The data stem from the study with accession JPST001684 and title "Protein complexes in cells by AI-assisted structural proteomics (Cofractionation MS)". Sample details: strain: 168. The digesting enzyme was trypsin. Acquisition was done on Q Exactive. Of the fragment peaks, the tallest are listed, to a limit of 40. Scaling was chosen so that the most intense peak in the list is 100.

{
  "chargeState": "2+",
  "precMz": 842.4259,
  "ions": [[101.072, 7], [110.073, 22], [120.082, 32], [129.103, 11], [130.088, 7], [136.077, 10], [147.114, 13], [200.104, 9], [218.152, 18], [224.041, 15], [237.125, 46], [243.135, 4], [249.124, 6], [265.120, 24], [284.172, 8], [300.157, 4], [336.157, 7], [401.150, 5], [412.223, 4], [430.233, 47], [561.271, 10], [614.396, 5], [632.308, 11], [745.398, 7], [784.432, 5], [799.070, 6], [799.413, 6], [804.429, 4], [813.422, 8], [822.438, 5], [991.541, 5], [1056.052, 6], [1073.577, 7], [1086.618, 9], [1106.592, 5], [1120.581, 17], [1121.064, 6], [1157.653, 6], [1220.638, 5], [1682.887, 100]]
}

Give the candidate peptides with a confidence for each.
  TYAQFTNLIAMPDAK 99%

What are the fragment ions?
imm Q (101.07), imm F (120.08), y1-H2O (129.10), y1-NH3 (130.09), imm Y (136.08), y1 (147.11), internal-AQ (200.10), y2 (218.15), a2 (237.13), internal-FT (249.12), b2 (265.12), b3 (336.16), y4-H2O (412.22), y4 (430.23), y5 (561.27), y6 (632.31), y7 (745.40), y10 (1073.58), y11 (1220.64)

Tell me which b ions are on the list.
b2 and b3.

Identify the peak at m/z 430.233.
m/z 430.233 is y4: the last 4 residues (PDAK), charge 1+.

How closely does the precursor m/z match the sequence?
The calculated value is m/z 842.4242, and the resulting error is +2.1 ppm.

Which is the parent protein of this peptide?
Putative ATP-dependent helicase YeeB (yeeB, O34469), residues 378 to 392.